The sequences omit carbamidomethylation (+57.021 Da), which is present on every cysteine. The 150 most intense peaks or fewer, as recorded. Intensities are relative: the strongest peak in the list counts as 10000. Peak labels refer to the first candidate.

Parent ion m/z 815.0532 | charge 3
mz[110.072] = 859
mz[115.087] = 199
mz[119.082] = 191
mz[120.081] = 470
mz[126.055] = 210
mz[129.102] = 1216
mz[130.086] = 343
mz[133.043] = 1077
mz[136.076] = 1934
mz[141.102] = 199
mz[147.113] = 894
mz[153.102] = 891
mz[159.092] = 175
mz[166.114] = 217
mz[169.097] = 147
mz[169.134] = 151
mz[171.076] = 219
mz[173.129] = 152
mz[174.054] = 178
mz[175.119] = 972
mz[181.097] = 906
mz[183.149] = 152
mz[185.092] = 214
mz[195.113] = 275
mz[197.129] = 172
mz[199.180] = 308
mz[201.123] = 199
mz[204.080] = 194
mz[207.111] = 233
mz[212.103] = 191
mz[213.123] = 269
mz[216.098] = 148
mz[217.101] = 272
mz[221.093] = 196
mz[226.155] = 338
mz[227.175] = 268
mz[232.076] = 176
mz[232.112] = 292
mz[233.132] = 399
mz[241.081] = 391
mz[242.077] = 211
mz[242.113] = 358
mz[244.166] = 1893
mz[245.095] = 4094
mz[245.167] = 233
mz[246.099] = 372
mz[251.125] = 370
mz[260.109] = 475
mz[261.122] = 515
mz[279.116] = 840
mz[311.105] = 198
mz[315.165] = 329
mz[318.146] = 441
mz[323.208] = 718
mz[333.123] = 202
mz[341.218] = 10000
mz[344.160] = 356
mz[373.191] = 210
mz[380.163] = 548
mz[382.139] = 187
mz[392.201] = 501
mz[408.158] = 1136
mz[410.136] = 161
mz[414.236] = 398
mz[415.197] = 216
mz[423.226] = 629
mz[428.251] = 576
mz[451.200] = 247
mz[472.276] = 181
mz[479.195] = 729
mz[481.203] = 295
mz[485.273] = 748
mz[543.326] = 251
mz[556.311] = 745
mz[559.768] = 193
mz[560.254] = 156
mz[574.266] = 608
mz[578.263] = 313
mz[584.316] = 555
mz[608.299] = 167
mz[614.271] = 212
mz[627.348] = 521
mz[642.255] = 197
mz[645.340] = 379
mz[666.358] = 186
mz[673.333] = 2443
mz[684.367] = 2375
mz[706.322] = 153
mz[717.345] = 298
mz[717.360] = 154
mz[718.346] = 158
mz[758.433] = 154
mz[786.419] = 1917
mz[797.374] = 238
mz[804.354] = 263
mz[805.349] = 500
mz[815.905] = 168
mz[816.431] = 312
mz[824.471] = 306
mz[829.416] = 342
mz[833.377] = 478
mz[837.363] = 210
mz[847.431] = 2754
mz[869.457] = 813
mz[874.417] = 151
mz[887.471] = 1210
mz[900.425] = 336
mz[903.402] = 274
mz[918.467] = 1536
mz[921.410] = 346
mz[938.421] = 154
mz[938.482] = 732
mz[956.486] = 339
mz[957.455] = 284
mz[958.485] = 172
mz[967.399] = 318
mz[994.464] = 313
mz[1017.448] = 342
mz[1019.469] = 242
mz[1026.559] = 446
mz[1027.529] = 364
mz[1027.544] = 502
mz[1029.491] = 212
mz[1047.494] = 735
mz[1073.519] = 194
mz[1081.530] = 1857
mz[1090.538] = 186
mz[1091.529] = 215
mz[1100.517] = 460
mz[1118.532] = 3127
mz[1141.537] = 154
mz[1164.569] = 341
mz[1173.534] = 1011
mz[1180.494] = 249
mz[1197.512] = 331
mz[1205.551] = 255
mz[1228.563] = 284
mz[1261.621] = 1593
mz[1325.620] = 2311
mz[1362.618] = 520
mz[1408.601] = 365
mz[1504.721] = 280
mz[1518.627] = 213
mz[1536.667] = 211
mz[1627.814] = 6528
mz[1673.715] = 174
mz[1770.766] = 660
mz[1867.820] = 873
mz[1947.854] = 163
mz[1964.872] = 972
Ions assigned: 147.113 = y1 +K, 244.166 = y2 +P, 341.218 = y3 +P, 428.251 = y4 +S, 485.273 = y5 +G, 556.311 = y6 +A, 627.348 = y7 +A, 684.367 = y8 +G, 847.431 = y9 +Y, 918.467 = y10 +A, 1081.530 = y11 +Y, 1228.563 = y12 +M[+15.9949], 1325.620 = y13 +P, 315.165 = b3 +KGE, 414.236 = b4 +V, 574.266 = b5 +C, 673.333 = b6 +V, 786.419 = b7 +L, 887.471 = b8 +T, 1047.494 = b9 +C, 1118.532 = b10 +A, 559.768 = b10²⁺, 608.299 = b11²⁺ +P, 1362.618 = b12 +M[+15.9949], 129.102 = y1-H2O, 130.086 = y1-NH3, 226.155 = y2-H2O, 323.208 = y3-H2O, 666.358 = y8-H2O, 829.416 = y9-H2O, 1164.569 = y12-CH4SO, 1261.621 = y13-CH4SO, 169.097 = b2-NH3, 869.457 = b8-H2O, 1029.491 = b9-H2O, 645.340 = a6, 1090.538 = a10, 185.092 = internal SP, 195.113 = internal PP, 204.080 = internal CA-CO, 216.098 = internal AGS, 217.101 = internal PM[+15.9949]-CO, 221.093 = internal YG, 232.076 = internal CA, 232.112 = internal VC-CO, 242.113 = internal GSP, 245.095 = internal PM[+15.9949], 260.109 = internal VC, 311.105 = internal M[+15.9949]Y, 333.123 = internal TCA, 373.191 = internal CVL, 408.158 = internal PM[+15.9949]Y, 479.195 = internal APM[+15.9949]Y, 642.255 = internal PM[+15.9949]YAY, 133.043 = imm. C(cam), 136.076 = imm. Y, 245.167 = y2 M+1, 246.099 = internal PM[+15.9949] M+1
Assignment: KGEVCVLTCAPM[+15.9949]YAYGAAGSPPK, 0.99
Elemental formula: C106H167N27O33S3 | Calculated monoisotopic mass: 2442.1382 Da | Precursor error: -0.2 ppm | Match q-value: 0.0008 | Protein match: peptidylprolyl isomerase (LOC118269798, A0A2H1W3B0) | Protein positions: 83-105 | Protein's organism: Spodoptera frugiperda | Neutral mass: 2442.138 Da | Residues the ladder does not order: K1-E3

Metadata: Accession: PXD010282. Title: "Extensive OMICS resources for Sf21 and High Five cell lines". Species in the dataset: Spodoptera frugiperda and Trichoplusia ni. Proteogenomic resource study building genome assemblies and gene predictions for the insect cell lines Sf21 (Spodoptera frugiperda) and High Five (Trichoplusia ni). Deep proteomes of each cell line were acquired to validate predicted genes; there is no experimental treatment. Recorded for this sample: strain: Sf21; material: cells; extract: tryptic peptides, high pH reversed-phase prefractionated; method: MaxQuant Andromeda peak list, HCD FTMS. The digesting enzyme was trypsin. Fragment m/z values are singly charged equivalents where a charge could be assigned, and as recorded otherwise.